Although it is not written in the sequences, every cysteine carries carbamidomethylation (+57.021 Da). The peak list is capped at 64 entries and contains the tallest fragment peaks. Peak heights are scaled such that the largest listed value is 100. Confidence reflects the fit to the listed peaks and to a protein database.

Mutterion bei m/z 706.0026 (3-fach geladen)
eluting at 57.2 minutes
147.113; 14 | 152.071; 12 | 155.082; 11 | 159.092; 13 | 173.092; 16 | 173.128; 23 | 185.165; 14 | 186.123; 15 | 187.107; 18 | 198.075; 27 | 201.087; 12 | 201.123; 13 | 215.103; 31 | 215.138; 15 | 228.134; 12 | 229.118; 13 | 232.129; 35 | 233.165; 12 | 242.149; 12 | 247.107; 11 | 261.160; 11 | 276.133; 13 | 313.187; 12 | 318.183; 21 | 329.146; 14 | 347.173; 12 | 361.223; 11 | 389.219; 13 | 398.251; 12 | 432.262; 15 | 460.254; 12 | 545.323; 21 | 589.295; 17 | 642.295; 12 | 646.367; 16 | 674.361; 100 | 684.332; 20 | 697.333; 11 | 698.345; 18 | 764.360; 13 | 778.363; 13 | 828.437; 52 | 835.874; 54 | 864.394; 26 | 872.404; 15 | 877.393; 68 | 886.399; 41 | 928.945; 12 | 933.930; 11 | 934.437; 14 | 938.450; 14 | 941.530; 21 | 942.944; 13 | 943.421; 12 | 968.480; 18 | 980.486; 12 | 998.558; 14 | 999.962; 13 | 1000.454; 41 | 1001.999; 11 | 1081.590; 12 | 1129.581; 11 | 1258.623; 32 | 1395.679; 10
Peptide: RQIFEPGLGMEHCDTLNV
Match probability: 0.99
Monoisotopic mass: 2114.9877 Da
Mass error: -0.8 ppm
Explained intensity: 54%
Bonds covered: 13 of 17
Species: Homo sapiens
Precursor neutral mass: 2114.986 Da
Stretches of unproven order: R1-I3, P6-G7, G9-M10
Peak assignments:
155.082 → int PG
215.103 → y2-NH3
215.138 → int TL
228.134 → int LN
232.129 → y2
233.165 → int IF-CO
242.149 → int QI
261.160 → int IF
389.219 → int QIF
398.251 → b3
545.323 → b4
646.367 → a5
674.361 → b5
698.345 → b12++
778.363 → b13++
828.437 → b7
835.874 → b14++
877.393 → b15-H2O++
886.399 → b15++
933.930 → b16-H2O++
934.437 → b16-NH3++
941.530 → b8
942.944 → b16++
999.962 → b17++
1129.581 → b10
1258.623 → b11
1395.679 → b12

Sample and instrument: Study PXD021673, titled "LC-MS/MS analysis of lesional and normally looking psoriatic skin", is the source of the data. Taxonomy: Homo sapiens. Experimental condition: material: healthy skin; clinical group: healthy volunteer. Digest: trypsin. Instrument = Q Exactive; fragmentation = HCD.